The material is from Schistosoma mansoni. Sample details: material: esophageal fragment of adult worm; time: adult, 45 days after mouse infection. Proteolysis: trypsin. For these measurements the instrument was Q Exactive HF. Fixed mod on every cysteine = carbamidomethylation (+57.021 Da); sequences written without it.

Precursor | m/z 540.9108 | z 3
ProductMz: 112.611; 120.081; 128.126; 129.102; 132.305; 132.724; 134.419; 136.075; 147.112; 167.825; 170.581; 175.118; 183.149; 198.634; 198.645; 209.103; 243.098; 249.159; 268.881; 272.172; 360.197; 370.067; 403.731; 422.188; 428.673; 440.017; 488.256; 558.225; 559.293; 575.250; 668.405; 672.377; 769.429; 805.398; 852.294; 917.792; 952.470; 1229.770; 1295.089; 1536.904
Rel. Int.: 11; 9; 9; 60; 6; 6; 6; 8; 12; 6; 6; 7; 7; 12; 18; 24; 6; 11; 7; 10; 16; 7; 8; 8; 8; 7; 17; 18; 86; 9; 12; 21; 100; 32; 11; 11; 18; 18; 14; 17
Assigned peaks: {"175.118": "y1 +R", "360.197": "y3 +GQ", "488.256": "y4 +Q", "559.293": "y5 +A", "672.377": "y6 +L", "769.429": "y7 +P", "852.294": "b10"}
Putative peptide: SGGGM[Oxidation]M[Oxidation]GGNAPLAQGQR (0.90)
Modifications: oxidation on M5 and oxidation on M6 | Formula: C62H105N23O24S2 | Calculated monoisotopic mass: 1619.7144 Da | Bonds covered: 6 of 16 | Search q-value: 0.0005 | Precursor neutral mass: 1619.711 Da